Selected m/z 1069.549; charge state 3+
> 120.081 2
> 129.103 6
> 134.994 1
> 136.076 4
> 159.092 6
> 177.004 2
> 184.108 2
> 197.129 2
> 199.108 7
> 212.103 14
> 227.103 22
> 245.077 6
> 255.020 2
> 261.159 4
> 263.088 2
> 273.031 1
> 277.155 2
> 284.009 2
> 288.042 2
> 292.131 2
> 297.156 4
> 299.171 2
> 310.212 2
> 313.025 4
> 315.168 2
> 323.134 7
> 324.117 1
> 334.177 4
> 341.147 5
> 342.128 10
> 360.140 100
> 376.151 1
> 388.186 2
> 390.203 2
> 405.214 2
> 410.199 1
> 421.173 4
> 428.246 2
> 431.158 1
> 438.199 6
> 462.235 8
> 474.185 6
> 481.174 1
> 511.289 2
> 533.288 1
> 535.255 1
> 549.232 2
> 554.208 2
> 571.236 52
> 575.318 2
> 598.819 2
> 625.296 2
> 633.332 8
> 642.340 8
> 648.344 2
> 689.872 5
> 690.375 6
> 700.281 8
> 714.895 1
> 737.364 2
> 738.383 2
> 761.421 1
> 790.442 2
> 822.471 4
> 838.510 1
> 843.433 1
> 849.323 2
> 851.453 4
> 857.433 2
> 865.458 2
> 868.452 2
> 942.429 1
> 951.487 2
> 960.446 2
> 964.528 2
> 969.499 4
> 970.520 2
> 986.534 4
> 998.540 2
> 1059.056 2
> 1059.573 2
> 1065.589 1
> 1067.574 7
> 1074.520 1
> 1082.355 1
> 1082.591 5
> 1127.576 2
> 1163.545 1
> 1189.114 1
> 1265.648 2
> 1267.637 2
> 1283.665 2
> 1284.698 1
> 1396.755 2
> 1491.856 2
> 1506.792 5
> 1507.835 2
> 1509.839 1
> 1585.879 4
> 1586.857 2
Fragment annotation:
263.088	y2
360.140	y3
474.185	y4
571.236	y5
700.281	y6
960.446	y8
245.077	b2
431.158	b3
868.452	b7
969.499	b8
1082.591	b9
598.819	b10²⁺
1283.665	b11
642.340	b11²⁺
1396.755	b12
1509.839	b13
865.458	b15²⁺
1067.574	b18²⁺
342.128	y3-H2O
554.208	y5-NH3
942.429	y8-H2O
737.364	b6-H2O
951.487	b8-H2O
533.288	b9-NH3²⁺
1265.648	b11-H2O
633.332	b11-H2O²⁺
689.872	b12-H2O²⁺
690.375	b12-NH3²⁺
1059.056	b18-NH3²⁺
1189.114	b20-NH3²⁺
184.108	internal PN-CO
197.129	internal PV
199.108	internal EP-CO
212.103	internal PN
227.103	internal EP
261.159	internal LF
277.155	internal IY
292.131	internal QY
297.156	internal INS-H2O
299.171	internal GLQ
310.212	internal PVL
315.168	internal INS
323.134	internal EPN-H2O
334.177	internal IYG
341.147	internal EPN
390.203	internal FLE
405.214	internal LQY
438.199	internal EPNP
462.235	internal YGLQ
120.081	Imm-F
136.076	Imm-Y
159.092	Imm-W
Matches:
* EDWKPVLTINSIIYGLQYLFLEPNPED: confident, 99%
PTMs: none | Chemical formula: C151H224N32O45 | Calculated monoisotopic mass: 3205.6223 Da | Neutral mass: 3205.625 Da | Order not shown by the fragments: E1-D2, K4-L7, Y14-G15, L16-Y18, F20-L21, E26-D27

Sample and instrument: The sample material stems from Homo sapiens. These are HCD spectra.